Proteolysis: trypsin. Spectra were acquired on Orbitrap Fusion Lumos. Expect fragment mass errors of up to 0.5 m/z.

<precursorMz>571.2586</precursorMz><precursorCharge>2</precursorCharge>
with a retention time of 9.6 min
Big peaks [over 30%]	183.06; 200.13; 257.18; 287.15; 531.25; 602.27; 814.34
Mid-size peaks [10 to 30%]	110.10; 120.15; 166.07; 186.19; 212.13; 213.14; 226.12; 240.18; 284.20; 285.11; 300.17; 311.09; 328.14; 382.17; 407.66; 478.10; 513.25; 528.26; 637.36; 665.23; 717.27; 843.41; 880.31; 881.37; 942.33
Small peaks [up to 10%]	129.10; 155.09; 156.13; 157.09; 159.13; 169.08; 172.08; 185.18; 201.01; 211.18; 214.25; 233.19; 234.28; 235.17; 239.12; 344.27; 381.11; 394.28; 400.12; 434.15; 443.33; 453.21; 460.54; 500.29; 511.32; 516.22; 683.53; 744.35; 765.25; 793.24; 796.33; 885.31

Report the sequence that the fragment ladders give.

Since the precursor at m/z 571.2586 has charge 2+, its neutral mass is 1140.503 Da.

From a start of water plus a proton (19.018), the y ions read from the C-terminal end:
y2 287.15: +268.13 = a mass that would fit H + M
y3 434.15: +147.00 = F
y4 531.25: +97.10 = P
y5 602.27: +71.02 = A
y6 717.27: +115.00 = D
y7 814.34: +97.07 = P
y8 885.31: +70.97 = A
y9 942.33: +57.02 = G
Intact peptide (MH+) less the final y ion: 199.18 = a mass that would fit A + K/Q

b series (read from the N-terminus; start 1.007, a proton):
b2 200.13: +199.12 = a mass that would fit A + K/Q
b3 257.18: +57.05 = G
b4 328.14: +70.96 = A

Putting the steps together: [199.12 Da]GAPDAPF[268.13 Da]. This is not a full sequence.

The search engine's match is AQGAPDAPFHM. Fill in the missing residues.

The gap of 199.12 is AQ, calculated 199.096.
The gap of 268.13 is HM, calculated 268.099.
Peptide mass: 1140.502 Da (calculated).

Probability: 99%
Interpreted peaks:
287.15,y2
434.15,y3
531.25,y4
602.27,y5
717.27,y6
814.34,y7
407.66,y7²⁺
885.31,y8
443.33,y8²⁺
942.33,y9
200.13,b2
257.18,b3
328.14,b4
513.25,y4-H2O
796.33,y7-H2O
183.06,b2-NH3
239.12,b3-H2O
240.18,b3-NH3
311.09,b4-NH3
172.08,a2
300.17,a4
110.10,immonium H
120.15,immonium F